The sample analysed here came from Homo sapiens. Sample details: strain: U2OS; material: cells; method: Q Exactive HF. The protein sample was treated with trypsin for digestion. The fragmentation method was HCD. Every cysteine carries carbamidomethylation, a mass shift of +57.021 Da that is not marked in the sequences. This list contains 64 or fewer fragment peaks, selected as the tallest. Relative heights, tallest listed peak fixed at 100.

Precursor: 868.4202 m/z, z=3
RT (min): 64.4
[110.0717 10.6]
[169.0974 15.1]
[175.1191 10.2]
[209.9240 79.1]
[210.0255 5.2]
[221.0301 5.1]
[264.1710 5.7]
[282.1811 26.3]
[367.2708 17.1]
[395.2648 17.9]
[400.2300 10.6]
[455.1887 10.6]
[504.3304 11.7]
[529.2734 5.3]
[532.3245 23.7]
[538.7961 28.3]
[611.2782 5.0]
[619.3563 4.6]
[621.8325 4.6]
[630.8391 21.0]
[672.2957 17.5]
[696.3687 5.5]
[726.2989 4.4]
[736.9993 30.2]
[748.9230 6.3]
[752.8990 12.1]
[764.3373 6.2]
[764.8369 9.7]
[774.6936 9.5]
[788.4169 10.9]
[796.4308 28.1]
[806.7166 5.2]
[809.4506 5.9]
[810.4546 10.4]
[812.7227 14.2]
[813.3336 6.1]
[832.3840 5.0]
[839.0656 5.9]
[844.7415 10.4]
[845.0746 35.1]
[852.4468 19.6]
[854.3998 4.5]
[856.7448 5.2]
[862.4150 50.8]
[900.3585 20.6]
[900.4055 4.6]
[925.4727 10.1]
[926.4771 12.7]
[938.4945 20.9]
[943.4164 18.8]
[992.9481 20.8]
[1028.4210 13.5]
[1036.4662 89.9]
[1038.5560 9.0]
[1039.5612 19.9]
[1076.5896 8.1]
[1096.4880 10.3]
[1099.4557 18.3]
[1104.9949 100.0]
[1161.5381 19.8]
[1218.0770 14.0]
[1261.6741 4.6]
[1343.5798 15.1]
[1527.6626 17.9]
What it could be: {"APLLHSVSRDPSPFAQSSNCYNR": "confident"}
PTMs: only the fixed ones | Calculated monoisotopic mass: 2602.2347 Da | Precursor mass error: +1.6 ppm | Bonds covered: 15 of 22 | Taxon: Homo sapiens | Observed mass: 2602.239 Da
Marked peaks:
Imm-H 110.07
b2 169.10
y1 175.12
b3-18 264.17
b3 282.18
a4 367.27
b4 395.26
a5 504.33
b5 532.32
b10^2 538.80
b6 619.36
b12-18^2 621.83
b12^2 630.84
y11^2 672.30
y5 726.30
b14^2 752.90
y13^2 764.34
y13^2 13C 764.84
y20^3 774.69
b15^2 788.42
y6 813.33
y22^3 844.74
b16^2 852.45
prec-18^3 862.42
y7 900.36
y16^2 943.42
y17^2 992.95
y8 1028.42
y18^2 1036.47
b10 1076.59
y19-17^2 1096.49
y9 1099.46
y19^2 1104.99
y20^2 1161.54
y21^2 1218.08
y11 1343.58
y13 1527.66